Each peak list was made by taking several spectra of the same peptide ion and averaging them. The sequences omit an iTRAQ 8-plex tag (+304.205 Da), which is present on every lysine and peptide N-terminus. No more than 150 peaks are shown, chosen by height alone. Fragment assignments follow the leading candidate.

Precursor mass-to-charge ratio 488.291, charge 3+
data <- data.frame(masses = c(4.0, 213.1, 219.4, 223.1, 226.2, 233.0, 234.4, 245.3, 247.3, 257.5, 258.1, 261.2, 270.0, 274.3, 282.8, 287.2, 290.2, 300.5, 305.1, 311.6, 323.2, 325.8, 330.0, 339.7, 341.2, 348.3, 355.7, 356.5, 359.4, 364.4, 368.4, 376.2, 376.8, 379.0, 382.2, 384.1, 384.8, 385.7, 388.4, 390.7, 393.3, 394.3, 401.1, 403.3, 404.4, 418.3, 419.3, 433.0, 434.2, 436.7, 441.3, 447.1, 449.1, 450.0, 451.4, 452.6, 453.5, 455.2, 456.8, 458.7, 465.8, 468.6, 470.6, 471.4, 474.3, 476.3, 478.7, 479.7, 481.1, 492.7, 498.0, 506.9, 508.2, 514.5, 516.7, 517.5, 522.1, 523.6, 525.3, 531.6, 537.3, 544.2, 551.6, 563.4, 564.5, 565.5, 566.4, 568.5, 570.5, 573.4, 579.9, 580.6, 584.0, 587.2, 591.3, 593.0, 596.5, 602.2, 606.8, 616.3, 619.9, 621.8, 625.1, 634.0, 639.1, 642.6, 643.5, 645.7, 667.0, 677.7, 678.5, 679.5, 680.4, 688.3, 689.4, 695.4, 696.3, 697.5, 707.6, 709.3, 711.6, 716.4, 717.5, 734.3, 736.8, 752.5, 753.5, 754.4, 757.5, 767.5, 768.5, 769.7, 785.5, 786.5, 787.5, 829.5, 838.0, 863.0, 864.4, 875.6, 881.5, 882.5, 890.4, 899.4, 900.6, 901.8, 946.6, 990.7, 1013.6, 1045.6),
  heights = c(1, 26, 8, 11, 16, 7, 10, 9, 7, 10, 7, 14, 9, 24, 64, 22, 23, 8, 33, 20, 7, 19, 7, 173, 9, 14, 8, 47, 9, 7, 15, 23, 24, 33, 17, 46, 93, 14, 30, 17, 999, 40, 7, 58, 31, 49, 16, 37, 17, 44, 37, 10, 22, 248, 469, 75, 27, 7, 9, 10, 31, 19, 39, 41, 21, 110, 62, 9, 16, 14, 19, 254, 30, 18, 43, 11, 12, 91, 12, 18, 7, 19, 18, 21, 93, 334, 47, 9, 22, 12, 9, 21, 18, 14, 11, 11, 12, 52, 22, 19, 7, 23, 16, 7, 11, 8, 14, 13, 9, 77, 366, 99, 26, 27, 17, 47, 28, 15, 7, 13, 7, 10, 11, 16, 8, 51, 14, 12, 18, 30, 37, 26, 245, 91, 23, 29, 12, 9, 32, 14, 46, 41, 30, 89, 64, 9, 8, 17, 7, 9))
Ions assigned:
| m/z | ion |
|---|---|
| 287.2 | y5 2+ |
| 290.2 | y2 |
| 339.7 | b3 2+ |
| 393.3 | y7 2+ |
| 403.3 | y3 |
| 418.3 | b1 |
| 419.3 | b1 M+1 |
| 450.0 | y8 2+ |
| 474.3 | b6 2+ |
| 523.6 | y9 2+ |
| 565.5 | b2 |
| 566.4 | b2 M+1 |
| 678.5 | b3 |
| 679.5 | b3 M+1 |
| 688.3 | y6 |
| 767.5 | y7-H2O |
| 785.5 | y7 |
| 786.5 | y7 M+1 |
| 881.5 | y8-NH3 |
Best match: IFLPDGLLDR
Certainty: almost certain, 99%
Modified residues: only the fixed ones; Formula: C61[13C]7H111N16[15N]O18; Source protein: Chlorophyll a-b binding protein CP26, chloroplastic (LHCB5, Q9XF89); Species: Arabidopsis thaliana; Order taken from the database: D9-R10

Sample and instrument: The origin of the sample is Arabidopsis thaliana. Fragmentation by CID. Fragment tolerance: 0.5 m/z.